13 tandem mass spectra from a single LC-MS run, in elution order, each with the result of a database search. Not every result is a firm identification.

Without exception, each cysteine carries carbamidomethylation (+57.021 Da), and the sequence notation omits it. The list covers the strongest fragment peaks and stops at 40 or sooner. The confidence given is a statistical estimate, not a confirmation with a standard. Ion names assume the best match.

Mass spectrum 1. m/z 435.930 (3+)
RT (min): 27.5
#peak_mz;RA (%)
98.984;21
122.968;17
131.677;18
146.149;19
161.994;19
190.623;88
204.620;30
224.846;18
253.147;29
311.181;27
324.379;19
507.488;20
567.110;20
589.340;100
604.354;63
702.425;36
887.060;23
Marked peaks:
589.34	y5+
702.43	y6+ +I
311.18	b3+ +GRP
204.62	b4++ +P
253.15	b5++ +P
604.35	b6+ +V
Best candidate: GRPPPVIGQTRK - probable, 90%

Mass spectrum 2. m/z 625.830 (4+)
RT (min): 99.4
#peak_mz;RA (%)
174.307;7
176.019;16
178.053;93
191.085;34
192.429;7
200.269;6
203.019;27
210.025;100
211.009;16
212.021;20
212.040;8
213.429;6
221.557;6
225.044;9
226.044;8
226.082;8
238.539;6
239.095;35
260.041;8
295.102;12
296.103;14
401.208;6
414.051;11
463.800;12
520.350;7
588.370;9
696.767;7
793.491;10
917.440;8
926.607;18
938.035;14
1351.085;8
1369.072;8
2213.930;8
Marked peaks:
588.37	y5+
926.61	y8+ +PIK
463.80	y8++
520.35	y9++ +L
793.49	y14++
938.04	y17++ +GTM
191.09	a2+
Best candidate: SMYNQGTMTSTKELPIKTINIK as its M+2 isotope - possible, 50% / SMYN(deam)QGTMTSTKELPIKTINIK as its M+1 isotope - unlikely, 5%
A deamidated peptide is hard to tell from a heavier isotope of the unmodified one.

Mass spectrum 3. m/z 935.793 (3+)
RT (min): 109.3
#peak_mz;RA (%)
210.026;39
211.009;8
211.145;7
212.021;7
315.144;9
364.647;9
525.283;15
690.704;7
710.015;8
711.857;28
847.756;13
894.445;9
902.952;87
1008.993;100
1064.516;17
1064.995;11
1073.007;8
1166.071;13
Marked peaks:
711.86	y12++
902.95	y16++
1008.99	y18++ +PD
1073.01	y19++ +Q
1166.07	y20++ +W
847.76	y22+++ +PI
894.45	b16++
1064.52	y19-NH3++
211.15	int(PI)
315.14	int(WQ)
525.28	int(PIWQ)
Best candidate: YTPIWQPDPAVDHVAPLRESDENR - probable, 90%

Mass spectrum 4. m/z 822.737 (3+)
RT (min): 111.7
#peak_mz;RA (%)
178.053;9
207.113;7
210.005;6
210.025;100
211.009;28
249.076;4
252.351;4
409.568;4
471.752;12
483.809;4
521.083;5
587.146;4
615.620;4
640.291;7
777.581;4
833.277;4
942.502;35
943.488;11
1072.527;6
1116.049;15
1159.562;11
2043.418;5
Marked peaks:
942.50	y8+
471.75	y8++
1072.53	y19++
1116.05	y20++ +S
1159.56	y21++ +S
640.29	b12++
207.11	a2+
Best candidate: FSSGGEAMREVQMIPKNLEGER as its M+1 isotope - unlikely, 30% / FSSGGEAMREVQMLPKNLEGER as its M+1 isotope - unlikely, 30%
These differ only by I and L, which have the same mass.

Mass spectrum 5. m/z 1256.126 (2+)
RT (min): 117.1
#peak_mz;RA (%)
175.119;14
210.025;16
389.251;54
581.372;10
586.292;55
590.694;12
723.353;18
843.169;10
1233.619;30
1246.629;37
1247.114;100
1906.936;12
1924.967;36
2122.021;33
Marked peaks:
175.12	y1+ +R
389.25	y3+ +TI
1924.97	y17+
586.29	b5+
723.35	b6+ +H
2122.02	b19+
1906.94	y17-H2O+
1246.63	p-H2O++
1247.11	p-NH3++
Best candidate: NTVRDHPTTGEELTQEVVDTIR as its M+1 isotope - possible, 60%

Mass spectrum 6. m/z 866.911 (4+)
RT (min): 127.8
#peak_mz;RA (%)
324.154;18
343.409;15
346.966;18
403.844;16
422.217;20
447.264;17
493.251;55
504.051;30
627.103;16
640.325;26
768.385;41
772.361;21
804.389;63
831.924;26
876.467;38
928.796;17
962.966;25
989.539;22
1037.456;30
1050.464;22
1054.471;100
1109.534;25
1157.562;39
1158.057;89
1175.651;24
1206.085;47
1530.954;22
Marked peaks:
876.47	y6+
989.54	y7+ +L
831.92	y12++
962.97	y14++ +FD
1157.56	y17++ +PEY
1206.09	y18++ +P
804.39	y18+++
422.22	b4+
493.25	b5+ +A
640.33	b6+ +F
768.39	b7+ +Q
1054.47	b10+ +N(deam)GN
1037.46	b10-NH3+
324.15	int(PPE)
1158.06	y17++ isotope
Best candidate: NAVHAFQN(deam)GNPPEYFDTKEEWLYYKQFK - likely, 75% / NAVHAFQNGN(deam)PPEYFDTKEEWLYYKQFK - unlikely, 10%

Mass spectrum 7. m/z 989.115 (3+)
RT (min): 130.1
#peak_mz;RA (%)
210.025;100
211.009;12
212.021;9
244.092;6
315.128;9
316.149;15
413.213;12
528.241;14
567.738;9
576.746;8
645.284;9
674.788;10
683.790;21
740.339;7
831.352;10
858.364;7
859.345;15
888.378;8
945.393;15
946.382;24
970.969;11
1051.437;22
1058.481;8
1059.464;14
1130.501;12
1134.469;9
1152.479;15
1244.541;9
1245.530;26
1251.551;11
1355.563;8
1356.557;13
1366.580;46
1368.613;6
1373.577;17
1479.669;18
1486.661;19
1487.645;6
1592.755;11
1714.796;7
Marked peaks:
413.21	y3+ +EKH
528.24	y4+ +N(deam)
859.35	y7+ +SED
946.38	y8+ +S
1059.46	y9+ +L
1130.50	y10+ +A
1245.53	y11+ +D
1373.58	y12+ +Q
1486.66	y13+ +L
1714.80	y15+ +DI
645.28	b7+
831.35	b9+ +AD
888.38	b10+ +G
1051.44	b11+ +Y
1152.48	b12+ +T
576.75	b12++
1251.55	b13+ +V
1366.58	b14+ +D
683.79	b14++
1479.67	b15+ +I
740.34	b15++
1592.76	b16+ +L
1355.56	y12-H2O+
1356.56	y12-NH3+
1134.47	b12-H2O+
567.74	b12-H2O++
674.79	b14-H2O++
244.09	int(QD)
316.15	int(TVD)
Best candidate: KASDGADADGYTVDILQDALSSEDN(deam)EKH - possible, 60%

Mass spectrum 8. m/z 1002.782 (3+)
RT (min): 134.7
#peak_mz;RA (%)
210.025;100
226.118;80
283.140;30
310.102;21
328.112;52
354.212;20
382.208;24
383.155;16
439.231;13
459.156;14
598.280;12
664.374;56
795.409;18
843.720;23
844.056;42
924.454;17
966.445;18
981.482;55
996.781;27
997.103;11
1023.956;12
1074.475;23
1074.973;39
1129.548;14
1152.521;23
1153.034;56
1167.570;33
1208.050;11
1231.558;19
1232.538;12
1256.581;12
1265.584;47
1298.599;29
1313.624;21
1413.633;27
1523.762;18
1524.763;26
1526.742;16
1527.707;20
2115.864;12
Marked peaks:
439.23	y3+ +YTR
664.37	y5+ +PK
795.41	y6+ +M
924.45	y7+ +E
981.48	y8+ +G
1167.57	y9+ +W
1298.60	y10+ +M
1413.63	y11+ +D
1526.74	y12+ +L
966.45	y15++ +YNQ
1023.96	y16++ +D
1074.48	y17++ +T
1152.52	y19++ +GV
1208.05	y20-NH3++
1256.58	y21-NH3++
328.11	b3-NH3+
459.16	b4-NH3+
283.14	int(PQG)
382.21	int(PQGV)
598.28	int(PQGVTD)
1074.97	y17++ isotope
Best candidate: QSEMPQGVTDYNQLDMWGEMPKYTR as its M+2 isotope - likely, 75% / QSEMPQ(deam)GVTDYNQLDMWGEMPKYTR as its M+1 isotope - unlikely, 10% / Q(deam)SEMPQGVTDYNQLDMWGEMPKYTR as its M+1 isotope - unlikely, 10%
A deamidated peptide is hard to tell from a heavier isotope of the unmodified one.

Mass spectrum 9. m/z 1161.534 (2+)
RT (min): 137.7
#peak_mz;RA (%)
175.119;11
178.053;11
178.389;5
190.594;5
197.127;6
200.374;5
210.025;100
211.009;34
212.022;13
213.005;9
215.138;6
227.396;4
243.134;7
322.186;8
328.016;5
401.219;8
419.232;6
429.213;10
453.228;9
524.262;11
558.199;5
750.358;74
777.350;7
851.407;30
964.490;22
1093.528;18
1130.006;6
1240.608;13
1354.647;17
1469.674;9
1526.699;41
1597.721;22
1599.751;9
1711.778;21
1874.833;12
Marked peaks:
175.12	y1+ +R
322.19	y2+ +F
453.23	y3+ +M
524.26	y4+ +A
750.36	y6+ +PE
851.41	y7+ +T
964.49	y8+ +L
1093.53	y9+ +E
1240.61	y10+ +F
1354.65	y11+ +N
1469.67	y12+ +D
1526.70	y13+ +G
1597.72	y14+ +A
1711.78	y15+ +N
1874.83	y16+ +Y
243.13	b2+ +EI
429.21	b4-H2O+
777.35	b7-H2O+
215.14	a2+
Best candidate: EIGFYNAGDNFELTPEAMFR as its M+1 isotope - confident, 99%

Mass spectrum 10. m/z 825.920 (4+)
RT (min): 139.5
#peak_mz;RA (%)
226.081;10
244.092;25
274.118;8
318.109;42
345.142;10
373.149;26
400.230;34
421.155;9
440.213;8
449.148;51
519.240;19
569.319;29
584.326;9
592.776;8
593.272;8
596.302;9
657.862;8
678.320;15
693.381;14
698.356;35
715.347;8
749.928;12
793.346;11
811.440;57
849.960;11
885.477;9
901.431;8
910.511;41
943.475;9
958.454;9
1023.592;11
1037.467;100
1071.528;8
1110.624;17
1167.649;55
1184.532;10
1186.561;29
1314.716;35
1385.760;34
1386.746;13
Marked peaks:
569.32	y5+
698.36	y6+ +E
811.44	y7+ +L
910.51	y8+ +V
1023.59	y9+ +L
1110.62	y10+ +S
1167.65	y11+ +G
584.33	y11++
1314.72	y12+ +F
657.86	y12++
1385.76	y13+ +A
693.38	y13++
749.93	y14++ +L
849.96	y16++ +EA
885.48	y17++ +A
244.09	b2+ +NE
345.14	b3+ +T
901.43	b8+
958.45	b9+ +G
1071.53	b10+ +I
1186.56	b11+ +D
715.35	b13++ +WG
226.08	b2-H2O+
440.21	b4-H2O+
678.32	b12-NH3++
Best candidate: NETLEKGEGIDWGTAEALAFGSLVLEGTHVR as its M+1 isotope - confident, 99%

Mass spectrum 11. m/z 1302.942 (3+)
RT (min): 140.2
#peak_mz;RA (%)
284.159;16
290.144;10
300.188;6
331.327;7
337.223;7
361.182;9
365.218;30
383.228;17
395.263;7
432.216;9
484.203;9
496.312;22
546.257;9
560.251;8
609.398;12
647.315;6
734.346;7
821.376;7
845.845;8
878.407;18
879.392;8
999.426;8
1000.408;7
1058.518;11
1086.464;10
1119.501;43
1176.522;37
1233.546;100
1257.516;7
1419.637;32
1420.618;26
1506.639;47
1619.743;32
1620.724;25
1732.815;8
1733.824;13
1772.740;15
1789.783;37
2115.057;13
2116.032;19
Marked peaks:
290.14	y2+ +DR
361.18	y3+ +A
432.22	y4+ +A
546.26	y5+ +N
647.32	y6+ +T
734.35	y7+ +S
821.38	y8+ +S
878.41	y9+ +G
1119.50	y12+ +PGS
560.25	y12++
1176.52	y13+ +G
1233.55	y14+ +G
1419.64	y15+ +W
1506.64	y16+ +S
1619.74	y17+ +L
1732.82	y18+ +I
2115.06	y22+
999.43	b9+
1086.46	b10+ +S
1789.78	b17+
1772.74	b17-NH3+
284.16	int(PVS)
383.23	int(VPVS)
484.20	int(PEQE)
496.31	int(PVSVI)
609.40	int(PVSVIL)
1733.82	y18+ isotope
Best candidate: GLANCPEQESVGDDFAVPVSVILSWGGPGSGSSTNAADR as its M+3 isotope - probable, 90%

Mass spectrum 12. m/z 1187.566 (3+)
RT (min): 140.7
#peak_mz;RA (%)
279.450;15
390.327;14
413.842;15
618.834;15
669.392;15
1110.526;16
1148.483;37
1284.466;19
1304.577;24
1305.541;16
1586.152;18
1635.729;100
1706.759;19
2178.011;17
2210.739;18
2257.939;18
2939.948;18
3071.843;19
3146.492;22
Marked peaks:
1148.48	y9+
1304.58	y11+ +GV
1635.73	y14+ +PYA
1706.76	y15+ +A
1110.53	b11+
Best candidate: YTTVMAATAAEPAGLQYLAPYAGVTMGEYFMNR as its M+2 isotope - possible, 60%

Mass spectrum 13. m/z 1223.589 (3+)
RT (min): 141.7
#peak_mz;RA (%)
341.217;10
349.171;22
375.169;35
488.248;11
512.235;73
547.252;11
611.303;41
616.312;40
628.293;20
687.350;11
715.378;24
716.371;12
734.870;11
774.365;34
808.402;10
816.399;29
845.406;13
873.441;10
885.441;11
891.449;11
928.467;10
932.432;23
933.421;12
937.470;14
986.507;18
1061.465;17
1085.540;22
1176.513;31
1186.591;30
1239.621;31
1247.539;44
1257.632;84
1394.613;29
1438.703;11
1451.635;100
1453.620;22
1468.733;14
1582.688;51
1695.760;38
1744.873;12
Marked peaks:
349.17	y3+ +DSK
512.24	y4+ +Y
611.30	y5+ +V
774.37	y6+ +Y
845.41	y7+ +A
932.43	y8+ +S
1061.47	y9+ +E
1176.51	y10+ +D
1247.54	y11+ +A
1394.61	y12+ +F
1451.64	y13+ +G
1582.69	y14+ +M
1695.76	y15+ +L
628.29	b7+
885.44	b9+ +KE
1085.54	b11+ +SL
1186.59	b12+ +T
1257.63	b13+ +A
1468.73	b15+ +PN
734.87	b15++
816.40	b16++ +Y
1744.87	b17+ +L
986.51	b19++ +QV
1239.62	b13-H2O+
928.47	b18-NH3++
1438.70	b28-NH3++
341.22	int(LQV)
375.17	int(PNY)
488.25	int(PNYL)
616.31	int(PNYLQ)
715.38	int(PNYLQV)
Best candidate: AALEDGAKESLTAPNYLQVLMGFADESAYVYDSK as its M+2 isotope - confident, 98%

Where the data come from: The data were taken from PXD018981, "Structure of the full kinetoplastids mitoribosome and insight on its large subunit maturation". Species listed for the study: Leishmania tarentolae and Trypanosoma cruzi cruzi. Protein digestion was performed with trypsin. Mass spectrometer: Q Exactive.